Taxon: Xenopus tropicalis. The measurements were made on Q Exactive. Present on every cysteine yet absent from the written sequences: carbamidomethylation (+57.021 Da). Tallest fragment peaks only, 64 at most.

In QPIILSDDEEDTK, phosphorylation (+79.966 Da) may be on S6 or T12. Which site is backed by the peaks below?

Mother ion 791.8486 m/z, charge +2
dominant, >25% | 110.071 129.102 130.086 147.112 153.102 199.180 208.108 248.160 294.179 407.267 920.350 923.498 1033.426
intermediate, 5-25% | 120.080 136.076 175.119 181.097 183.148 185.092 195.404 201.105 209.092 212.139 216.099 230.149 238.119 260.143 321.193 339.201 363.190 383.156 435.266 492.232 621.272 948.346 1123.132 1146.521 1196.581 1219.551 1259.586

Agreement with y2 at 248.160, y3 at 363.190 and y4 at 492.232 is found for S6 but not for T12. The modification sits at S6, so the peptide is QPIILS[Phospho]DDEEDTK.

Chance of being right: 0.99
Peak labels: 129.102 [y1-H2O] | 130.086 [y1-NH3] | 147.112 [y1] | 208.108 [b2-H2O] | 209.092 [b2-NH3] | 230.149 [y2-H2O] | 248.160 [y2] | 321.193 [b3-H2O] | 339.201 [b3] | 363.190 [y3] | 435.266 [b4-NH3] | 492.232 [y4] | 621.272 [y5] | 920.350 [y8-H3PO4] | 1033.426 [y9-H3PO4] | 1146.521 [y10-H3PO4] | 1259.586 [y11-H3PO4]